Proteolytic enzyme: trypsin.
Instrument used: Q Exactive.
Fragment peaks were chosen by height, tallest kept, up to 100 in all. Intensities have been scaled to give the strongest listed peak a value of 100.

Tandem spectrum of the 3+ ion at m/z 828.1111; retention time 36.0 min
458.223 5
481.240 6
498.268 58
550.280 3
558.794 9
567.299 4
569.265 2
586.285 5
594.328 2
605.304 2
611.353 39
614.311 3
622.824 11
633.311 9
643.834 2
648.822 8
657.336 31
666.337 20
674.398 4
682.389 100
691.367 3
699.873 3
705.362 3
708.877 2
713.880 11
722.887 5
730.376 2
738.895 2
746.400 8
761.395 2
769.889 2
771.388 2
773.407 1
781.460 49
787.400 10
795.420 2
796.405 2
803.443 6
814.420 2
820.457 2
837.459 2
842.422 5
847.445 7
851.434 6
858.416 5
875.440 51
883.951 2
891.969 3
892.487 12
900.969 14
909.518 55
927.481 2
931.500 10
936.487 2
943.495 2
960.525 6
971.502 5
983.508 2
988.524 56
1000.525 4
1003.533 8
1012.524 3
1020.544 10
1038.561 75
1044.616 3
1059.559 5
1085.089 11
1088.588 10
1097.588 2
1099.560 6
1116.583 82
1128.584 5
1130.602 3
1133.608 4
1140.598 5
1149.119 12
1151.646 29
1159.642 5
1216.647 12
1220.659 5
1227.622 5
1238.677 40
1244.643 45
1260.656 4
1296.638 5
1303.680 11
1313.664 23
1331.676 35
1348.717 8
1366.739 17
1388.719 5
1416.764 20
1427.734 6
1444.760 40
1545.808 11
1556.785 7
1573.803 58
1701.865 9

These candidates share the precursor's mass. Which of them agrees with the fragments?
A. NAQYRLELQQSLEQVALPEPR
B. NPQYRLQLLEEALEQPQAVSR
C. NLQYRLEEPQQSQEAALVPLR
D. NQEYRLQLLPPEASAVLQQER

A, peptide NAQYRLELQQSLEQVALPEPR. Matched b and y ions: 29 for A, 2 for B, 0 for C and 3 for D.

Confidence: 99%
Fragment ions:
498.268	y4
611.353	y5
682.389	y6
781.460	y7
909.518	y8
1038.561	y9
1151.646	y10
1238.677	y11
1366.739	y12
1085.089	y18++
1149.119	y19++
633.311	b5
746.400	b6
875.440	b7
988.524	b8
1116.583	b9
558.794	b9++
1244.643	b10
622.824	b10++
1331.676	b11
666.337	b11++
1444.760	b12
722.887	b12++
1573.803	b13
787.400	b13++
1701.865	b14
851.434	b14++
900.969	b15++
936.487	b16++
481.240	y4-NH3
594.328	y5-NH3
892.487	y8-NH3
1020.544	y9-H2O
1220.659	y11-H2O
1348.717	y12-H2O
738.895	y13-H2O++
1140.598	y19-NH3++
858.416	b7-NH3
971.502	b8-NH3
1099.560	b9-NH3
550.280	b9-NH3++
1227.622	b10-NH3
614.311	b10-NH3++
1313.664	b11-H2O
657.336	b11-H2O++
1427.734	b12-NH3
713.880	b12-H2O++
1556.785	b13-NH3
842.422	b14-H2O++
891.969	b15-H2O++
927.481	b16-H2O++
847.445	a7
960.525	a8
1088.588	a9
1216.647	a10
1303.680	a11
1416.764	a12
1545.808	a13
458.223	int QSLE